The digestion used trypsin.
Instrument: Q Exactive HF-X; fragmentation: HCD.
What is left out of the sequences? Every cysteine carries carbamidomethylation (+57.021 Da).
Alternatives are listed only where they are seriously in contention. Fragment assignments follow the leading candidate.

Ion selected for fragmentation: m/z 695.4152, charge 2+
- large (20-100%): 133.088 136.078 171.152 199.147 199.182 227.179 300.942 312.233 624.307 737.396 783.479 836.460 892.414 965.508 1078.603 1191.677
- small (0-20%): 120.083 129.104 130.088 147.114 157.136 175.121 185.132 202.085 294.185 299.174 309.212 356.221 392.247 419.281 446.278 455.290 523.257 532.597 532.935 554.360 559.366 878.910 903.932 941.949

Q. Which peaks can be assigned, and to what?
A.
y1	147.114
y2	294.185
y4	523.257
y5	624.307
y6	737.396
y7	836.460
y8	965.508
y9	1078.603
y10	1191.677
b2	199.147
b3	312.233
b5	554.360
y1-H2O	129.104
y1-NH3	130.088
a2	171.152
internal LL-CO	199.182
internal LL	227.179
internal LLE	356.221
internal VLLE	455.290
immonium F	120.083

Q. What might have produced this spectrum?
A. VVLLEVITNDFK, firm

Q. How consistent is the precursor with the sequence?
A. The calculated value is m/z 695.4030, and the resulting error is +17.5 ppm.